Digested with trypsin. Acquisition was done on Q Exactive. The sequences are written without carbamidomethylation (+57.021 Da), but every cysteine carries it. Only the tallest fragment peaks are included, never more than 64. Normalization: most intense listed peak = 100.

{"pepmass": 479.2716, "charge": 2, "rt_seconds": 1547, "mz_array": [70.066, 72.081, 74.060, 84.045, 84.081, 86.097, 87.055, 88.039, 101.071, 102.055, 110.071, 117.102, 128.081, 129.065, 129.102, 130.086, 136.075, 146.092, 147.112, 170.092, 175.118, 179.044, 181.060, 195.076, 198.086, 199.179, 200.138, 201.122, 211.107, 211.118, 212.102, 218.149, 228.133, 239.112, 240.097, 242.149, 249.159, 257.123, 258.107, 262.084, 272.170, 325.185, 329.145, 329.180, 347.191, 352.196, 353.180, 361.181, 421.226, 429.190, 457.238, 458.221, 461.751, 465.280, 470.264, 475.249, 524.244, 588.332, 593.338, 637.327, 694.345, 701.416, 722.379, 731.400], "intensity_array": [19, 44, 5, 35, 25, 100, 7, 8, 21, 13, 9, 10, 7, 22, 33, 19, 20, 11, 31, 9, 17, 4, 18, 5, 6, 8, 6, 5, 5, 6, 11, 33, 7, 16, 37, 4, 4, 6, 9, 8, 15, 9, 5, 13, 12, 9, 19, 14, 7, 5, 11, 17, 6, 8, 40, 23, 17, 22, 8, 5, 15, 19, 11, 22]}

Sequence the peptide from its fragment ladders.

The neutral mass of the precursor (m/z 479.2716, 2+) is 956.529 Da.

y-ion ladder, read starting at the C-terminus, from H2O plus a proton (19.018):
y1 147.112: +128.094 = K
y2 218.149: +71.037 = A
y3 347.191: +129.042 = E
y4 475.249: +128.058 = Q
y5 588.332: +113.083 = L/I
y6 701.416: +113.084 = L/I
Whole peptide (MH+) minus the last y ion: 256.12 = perhaps Q + Q

That gives [256.12 Da]LLQEAK; these steps do not settle the rest. L stands for leucine or isoleucine, which have the same mass.

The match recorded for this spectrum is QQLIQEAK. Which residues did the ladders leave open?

- QQ: calculated 256.117, observed 256.12
Its calculated mass is 956.529 Da, and the precursor gives 956.529.

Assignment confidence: 99%
Fragment assignments: Imm-L/I 86.10 | precursor-H2O++ 470.26 | b2-NH3 240.10 | Imm-E-H2O 84.05 | y1-H2O 129.10 | y2 218.15 | y1 147.11 | Imm-K-NH3 84.08 | y4 475.25 | y5 588.33 | a1 101.07 | y1-NH3 130.09 | y6 701.42 | b3-NH3 353.18 | y4-NH3 458.22 | b2-H2O 239.11 | Imm-E 102.06 | y3-H2O 329.18 | y3 347.19 | y4-H2O 457.24 | b6-H2O 722.38 | QE internal 258.11 | b3-H2O 352.20 | b5-H2O 593.34 | b4-H2O 465.28 | b2 257.12 | y2-H2O 200.14 | QEA internal 329.15 | y2-NH3 201.12 | QL internal 242.15
Likely also present: NM[Oxidation]GLYGER (2+), giving y1 175.12 | b2 262.08 | y3 361.18 | y4 524.24 | y5 637.33 | y6 694.35